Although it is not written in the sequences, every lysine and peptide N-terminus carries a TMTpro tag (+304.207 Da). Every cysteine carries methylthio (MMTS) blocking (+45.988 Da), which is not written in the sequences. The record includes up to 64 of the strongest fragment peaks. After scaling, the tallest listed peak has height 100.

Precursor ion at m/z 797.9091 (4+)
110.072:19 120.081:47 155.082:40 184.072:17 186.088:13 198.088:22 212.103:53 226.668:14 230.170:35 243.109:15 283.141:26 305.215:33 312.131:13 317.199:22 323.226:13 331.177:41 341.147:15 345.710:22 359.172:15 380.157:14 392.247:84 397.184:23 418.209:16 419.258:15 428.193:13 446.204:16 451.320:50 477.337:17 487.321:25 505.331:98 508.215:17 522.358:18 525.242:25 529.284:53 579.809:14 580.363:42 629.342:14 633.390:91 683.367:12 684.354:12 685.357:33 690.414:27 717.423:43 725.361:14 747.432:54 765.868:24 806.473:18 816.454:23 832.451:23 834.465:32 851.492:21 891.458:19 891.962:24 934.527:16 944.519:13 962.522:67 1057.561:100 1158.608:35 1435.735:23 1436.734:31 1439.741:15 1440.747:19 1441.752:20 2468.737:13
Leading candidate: SIQGGSQPGGFSPGQNQVTPQDHEK
Chance of being right: 99%
PTMs: only the fixed ones
Chemical formula: C124[13C]14H216N36[15N]4O46
Intensity explained: 71%
Source protein: Cleavage stimulation factor subunit 2 (CSTF2, P33240)
Protein's organism: Homo sapiens
Specificity: one end was not made by the enzyme
Ion assignments: 110.072 = imm. H, 120.081 = imm. F, 155.082 = internal PG, 186.088 = internal QG, 212.103 = internal PGG, 243.109 = internal QN, 283.141 = internal QPG, 305.215 = cleaved tag, 341.147 = internal PQD, 359.172 = internal PGGF, 392.247 = b1, 397.184 = internal PGQN, 446.204 = internal PGGFS, 451.320 = y1, 477.337 = a2, 487.321 = b2-H2O, 505.331 = b2, 525.242 = internal PGQNQ, 529.284 = y6++, 579.809 = y7++, 580.363 = y2, 629.342 = y8++, 633.390 = b3, 690.414 = b4, 717.423 = y3, 747.432 = b5, 806.473 = a6, 816.454 = b6-H2O, 832.451 = y4, 834.465 = b6, 891.458 = y13++, 891.962 = y13++ isotope, 934.527 = a7, 944.519 = b7-H2O, 962.522 = b7, 1057.561 = y6, 1158.608 = y7

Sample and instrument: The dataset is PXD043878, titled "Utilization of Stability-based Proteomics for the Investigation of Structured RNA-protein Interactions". The sample under study is from Homo sapiens. Sample conditions: strain: LNCaP; material: nuclear lysate. The protein sample was treated with trypsin for digestion. Mass spectrometer: Orbitrap Exploris 480. Fragmentation method: HCD.